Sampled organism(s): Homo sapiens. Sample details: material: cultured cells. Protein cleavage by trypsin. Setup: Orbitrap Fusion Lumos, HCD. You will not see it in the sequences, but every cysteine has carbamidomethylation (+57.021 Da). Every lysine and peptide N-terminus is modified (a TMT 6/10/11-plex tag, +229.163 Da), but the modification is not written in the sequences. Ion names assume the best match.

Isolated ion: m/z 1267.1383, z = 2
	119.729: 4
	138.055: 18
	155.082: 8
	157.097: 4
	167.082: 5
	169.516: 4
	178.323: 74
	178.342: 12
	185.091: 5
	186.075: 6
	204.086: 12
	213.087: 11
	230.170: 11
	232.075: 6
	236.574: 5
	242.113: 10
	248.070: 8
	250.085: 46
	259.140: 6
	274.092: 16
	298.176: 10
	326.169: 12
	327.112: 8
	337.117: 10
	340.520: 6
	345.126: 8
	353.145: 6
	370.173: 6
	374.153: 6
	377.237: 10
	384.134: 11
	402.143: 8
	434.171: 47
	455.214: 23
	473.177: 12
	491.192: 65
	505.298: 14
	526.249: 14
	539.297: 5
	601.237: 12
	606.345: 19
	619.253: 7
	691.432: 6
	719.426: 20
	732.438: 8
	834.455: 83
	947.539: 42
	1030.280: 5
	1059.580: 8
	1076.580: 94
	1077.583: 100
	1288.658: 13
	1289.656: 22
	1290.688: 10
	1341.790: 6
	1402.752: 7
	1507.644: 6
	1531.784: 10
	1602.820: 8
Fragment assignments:
155.082,int(GP)
157.097,int(PS-28)
167.082,int(PS-18)
185.091,int(PS)
213.087,int(PD)
230.170,whole tag
232.075,y2-18
242.113,int(GPS)
248.070,int(SC)
250.085,y2
326.169,int(PDI)
337.117,y3
370.173,int(SQGP)
377.237,b1
402.143,int(GPSC)
434.171,y4
455.214,int(DIEP)
473.177,y5-18
491.192,y5
505.298,b2
526.249,int(PDIEA)
601.237,y6-18
606.345,b3
619.253,y6
691.432,a4
719.426,b4
834.455,b5
947.539,b6
1076.580,b7
1077.583,b7 iso1
1288.658,b9
Candidate sequences:
1) FQTIDIEPDIEALLSQGPSCA	99%
Mods: only the fixed ones | Molecular formula: C108[13C]4H178N25[15N]O38S | Precursor mass error: -0.0 ppm | Bonds covered: 13 of 20 | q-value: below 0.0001 | Source protein: Glutathione peroxidase 1 (GPX1, P07203) | Protein positions: 183-203 | Organism: Homo sapiens | Neutral mass: 2532.262 Da | Residues whose order the peaks leave open: P8-D9, I10-S15, C20-A21